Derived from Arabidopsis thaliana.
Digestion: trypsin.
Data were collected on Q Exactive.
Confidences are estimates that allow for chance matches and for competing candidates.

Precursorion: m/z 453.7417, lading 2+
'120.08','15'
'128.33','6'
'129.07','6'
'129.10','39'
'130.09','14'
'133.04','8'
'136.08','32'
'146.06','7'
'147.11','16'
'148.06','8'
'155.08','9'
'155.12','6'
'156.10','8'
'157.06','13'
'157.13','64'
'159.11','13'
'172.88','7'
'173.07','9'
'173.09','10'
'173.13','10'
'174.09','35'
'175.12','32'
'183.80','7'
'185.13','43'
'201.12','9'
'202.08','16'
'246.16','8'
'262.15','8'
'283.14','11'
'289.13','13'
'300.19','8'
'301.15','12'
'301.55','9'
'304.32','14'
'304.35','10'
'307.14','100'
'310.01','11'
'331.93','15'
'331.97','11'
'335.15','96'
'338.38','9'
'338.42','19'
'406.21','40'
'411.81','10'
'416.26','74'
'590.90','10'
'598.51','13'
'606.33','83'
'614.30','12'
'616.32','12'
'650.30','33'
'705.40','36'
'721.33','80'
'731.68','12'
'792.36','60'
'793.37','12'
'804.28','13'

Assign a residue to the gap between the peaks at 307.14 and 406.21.
The step is 99.07; valine (V) has residue mass 99.07 and matches it.

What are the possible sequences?
1. NSVSLVC[Carbamidomethyl]K (99%)

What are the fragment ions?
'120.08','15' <unassigned>
'128.33','6' <unassigned>
'129.07','6' <unassigned>
'129.10','39' <y1-H2O>
'130.09','14' <y1-NH3>
'133.04','8' <immonium C(cam)>
'136.08','32' <unassigned>
'146.06','7' <unassigned>
'147.11','16' <y1>
'148.06','8' <unassigned>
'155.08','9' <unassigned>
'155.12','6' <unassigned>
'156.10','8' <unassigned>
'157.06','13' <unassigned>
'157.13','64' <unassigned>
'159.11','13' <unassigned>
'172.88','7' <unassigned>
'173.07','9' <unassigned>
'173.09','10' <unassigned>
'173.13','10' <unassigned>
'174.09','35' <a2>
'175.12','32' <unassigned>
'183.80','7' <unassigned>
'185.13','43' <unassigned>
'201.12','9' <unassigned>
'202.08','16' <b2>
'246.16','8' <unassigned>
'262.15','8' <unassigned>
'283.14','11' <b3-H2O>
'289.13','13' <y2-H2O>
'300.19','8' <internal VSL>
'301.15','12' <b3>
'301.55','9' <unassigned>
'304.32','14' <unassigned>
'304.35','10' <unassigned>
'307.14','100' <y2>
'310.01','11' <unassigned>
'331.93','15' <unassigned>
'331.97','11' <unassigned>
'335.15','96' <unassigned>
'338.38','9' <unassigned>
'338.42','19' <unassigned>
'406.21','40' <y3>
'411.81','10' <unassigned>
'416.26','74' <unassigned>
'590.90','10' <unassigned>
'598.51','13' <unassigned>
'606.33','83' <y5>
'614.30','12' <unassigned>
'616.32','12' <unassigned>
'650.30','33' <unassigned>
'705.40','36' <y6>
'721.33','80' <unassigned>
'731.68','12' <unassigned>
'792.36','60' <unassigned>
'793.37','12' <unassigned>
'804.28','13' <unassigned>

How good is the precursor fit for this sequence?
The calculated m/z is 453.7393, so the error is +5.3 ppm.

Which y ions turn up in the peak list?
y1, y2, y3, y5 and y6.

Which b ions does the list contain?
b2 and b3.